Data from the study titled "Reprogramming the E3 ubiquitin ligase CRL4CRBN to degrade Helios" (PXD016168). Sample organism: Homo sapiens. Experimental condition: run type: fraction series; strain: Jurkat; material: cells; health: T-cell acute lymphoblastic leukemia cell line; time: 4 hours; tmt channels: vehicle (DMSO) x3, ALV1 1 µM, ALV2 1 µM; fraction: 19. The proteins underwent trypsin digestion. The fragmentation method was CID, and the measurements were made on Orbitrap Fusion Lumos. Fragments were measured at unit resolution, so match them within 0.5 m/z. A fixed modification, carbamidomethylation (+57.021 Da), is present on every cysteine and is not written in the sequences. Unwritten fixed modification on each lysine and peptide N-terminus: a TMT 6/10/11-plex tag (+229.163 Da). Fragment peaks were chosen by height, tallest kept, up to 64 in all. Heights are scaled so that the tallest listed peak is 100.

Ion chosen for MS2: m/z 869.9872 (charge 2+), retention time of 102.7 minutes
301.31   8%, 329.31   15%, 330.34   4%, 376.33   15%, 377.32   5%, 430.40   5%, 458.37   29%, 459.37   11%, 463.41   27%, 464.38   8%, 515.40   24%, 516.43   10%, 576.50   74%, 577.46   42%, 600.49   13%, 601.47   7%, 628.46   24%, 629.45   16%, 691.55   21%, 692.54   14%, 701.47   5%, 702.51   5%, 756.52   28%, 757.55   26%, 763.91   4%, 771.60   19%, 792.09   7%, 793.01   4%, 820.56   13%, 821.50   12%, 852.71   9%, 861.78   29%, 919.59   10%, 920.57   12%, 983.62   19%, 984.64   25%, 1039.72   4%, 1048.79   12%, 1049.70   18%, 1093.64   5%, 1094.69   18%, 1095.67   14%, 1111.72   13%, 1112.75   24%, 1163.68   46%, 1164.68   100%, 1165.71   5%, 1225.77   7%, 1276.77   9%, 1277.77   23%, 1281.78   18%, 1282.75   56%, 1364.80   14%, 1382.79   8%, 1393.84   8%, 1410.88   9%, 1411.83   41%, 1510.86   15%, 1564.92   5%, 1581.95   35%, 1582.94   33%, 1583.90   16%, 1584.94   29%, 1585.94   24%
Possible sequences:
* VEGIQYEDISK [very strong, 99%]
Mods: only the fixed ones
Calculated mass: 1737.9555 Da
Precursor mass error: +2.5 ppm
Explained intensity: 42%
Protein: DNA/RNA-binding protein KIN17 (KIN, O60870)
Protein's organism: Homo sapiens
Neutral mass: 1737.960 Da
Order taken from the database: none
Annotated peaks: y1 +K 376.33, y2 +S 463.41, y3 +I 576.50, y4 +D 691.55, y5 +E 820.56, y6 +Y 983.62, y7 +Q 1111.72, y9 +GI 1281.78, y10 +E 1410.88, b1 +V 329.31, b2 +E 458.37, b3 +G 515.40, b4 +I 628.46, b5 +Q 756.52, b6 +Y 919.59, b7 +E 1048.79, b8 +D 1163.68, b9 +I 1276.77, y7-H2O 1093.64, y7-NH3 1094.69, y10-NH3 1393.84, a1 301.31, a2 430.40, a4 600.49, y1 iso1 377.32, b2 iso1 459.37, y2 iso1 464.38, b3 iso1 516.43, y7-NH3 iso1 1095.67